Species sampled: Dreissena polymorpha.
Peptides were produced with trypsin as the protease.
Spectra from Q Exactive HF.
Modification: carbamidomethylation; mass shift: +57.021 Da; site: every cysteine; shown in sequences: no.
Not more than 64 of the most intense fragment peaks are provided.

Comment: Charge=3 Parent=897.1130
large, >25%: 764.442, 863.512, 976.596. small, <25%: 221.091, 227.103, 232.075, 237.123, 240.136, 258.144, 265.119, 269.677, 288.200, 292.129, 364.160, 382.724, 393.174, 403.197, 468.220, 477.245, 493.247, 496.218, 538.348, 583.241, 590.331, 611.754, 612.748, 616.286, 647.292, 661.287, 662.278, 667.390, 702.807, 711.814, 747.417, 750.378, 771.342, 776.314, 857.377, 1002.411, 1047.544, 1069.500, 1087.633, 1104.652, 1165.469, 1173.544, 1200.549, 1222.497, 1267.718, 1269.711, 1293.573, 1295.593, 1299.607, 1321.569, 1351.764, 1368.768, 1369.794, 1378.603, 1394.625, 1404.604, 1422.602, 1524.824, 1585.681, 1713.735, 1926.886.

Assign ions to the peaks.
221.09 is YG internal, 227.10 is PE internal, 232.08 is b2, 237.12 is TY-CO internal, 240.14 is GVT-H2O internal, 258.14 is GVT internal, 265.12 is TY internal, 269.68 is y4^2, 288.20 is y2, 292.13 is YQ internal, 364.16 is PEH internal, 382.72 is y6^2, 393.17 is TYQ internal, 477.25 is PEHI internal, 538.35 is y4, 583.24 is b9^2, 590.33 is PEHII internal, 611.75 is b10^2, 616.29 is b5, 661.29 is b11^2, 667.39 is y5, 702.81 is b12-H2O^2, 711.81 is b12^2, 747.42 is y6-NH3, 764.44 is y6, 776.31 is b6, 857.38 is b14^2, 863.51 is y7, 976.60 is y8, 1002.41 is b8, 1087.63 is y9-NH3, 1104.65 is y9, 1165.47 is b9, 1222.50 is b10, 1267.72 is y10, 1293.57 is a11, 1321.57 is b11, 1368.77 is y11, 1394.63 is a12, 1404.60 is b12-H2O, 1422.60 is b12, 1585.68 is b13, 1713.74 is b14

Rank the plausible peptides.
ACLDRCPEYGVTYQIVPEHIIR
Est. probability: 99%

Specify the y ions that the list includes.
y2, y4, y5, y6, y7, y8, y9, y10 and y11.

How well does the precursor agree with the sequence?
Taking 897.1124 as the calculated m/z, the error equals +0.7 ppm.